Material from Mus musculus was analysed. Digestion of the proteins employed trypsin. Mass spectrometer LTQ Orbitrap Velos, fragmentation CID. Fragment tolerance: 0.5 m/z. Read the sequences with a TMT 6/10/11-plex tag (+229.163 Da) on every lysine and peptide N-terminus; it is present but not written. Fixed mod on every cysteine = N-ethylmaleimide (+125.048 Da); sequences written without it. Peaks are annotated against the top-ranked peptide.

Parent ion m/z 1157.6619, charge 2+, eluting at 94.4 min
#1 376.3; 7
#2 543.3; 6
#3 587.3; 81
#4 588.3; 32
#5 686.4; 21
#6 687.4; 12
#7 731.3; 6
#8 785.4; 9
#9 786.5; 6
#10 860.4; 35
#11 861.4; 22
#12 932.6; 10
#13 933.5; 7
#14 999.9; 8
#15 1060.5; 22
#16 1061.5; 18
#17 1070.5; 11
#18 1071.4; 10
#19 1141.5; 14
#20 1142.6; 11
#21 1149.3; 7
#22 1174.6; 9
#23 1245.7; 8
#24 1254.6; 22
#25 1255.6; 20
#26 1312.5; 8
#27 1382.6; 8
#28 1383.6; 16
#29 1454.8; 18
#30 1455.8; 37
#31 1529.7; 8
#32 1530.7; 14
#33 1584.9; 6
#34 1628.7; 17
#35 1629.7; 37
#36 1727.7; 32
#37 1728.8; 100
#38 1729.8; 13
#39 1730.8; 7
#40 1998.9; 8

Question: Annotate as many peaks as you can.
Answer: 376.3 y1 | 543.3 b3 | 587.3 y3 | 588.3 y3+i | 686.4 y4 | 687.4 y4+i | 731.3 b5 | 785.4 y5 | 860.4 b6 | 861.4 b6+i | 932.6 y6 | 933.5 y6+i | 999.9 y17²⁺ | 1060.5 y8 | 1061.5 y8+i | 1070.5 b8 | 1141.5 b9 | 1142.6 b9+i | 1149.3 prec-NH3²⁺ | 1254.6 b10 | 1255.6 b10+i | 1382.6 b12 | 1454.8 y12 | 1529.7 b13 | 1628.7 b14 | 1727.7 b15

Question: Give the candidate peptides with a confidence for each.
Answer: SPESTEPLALGAFVVPNK (confidence 99%)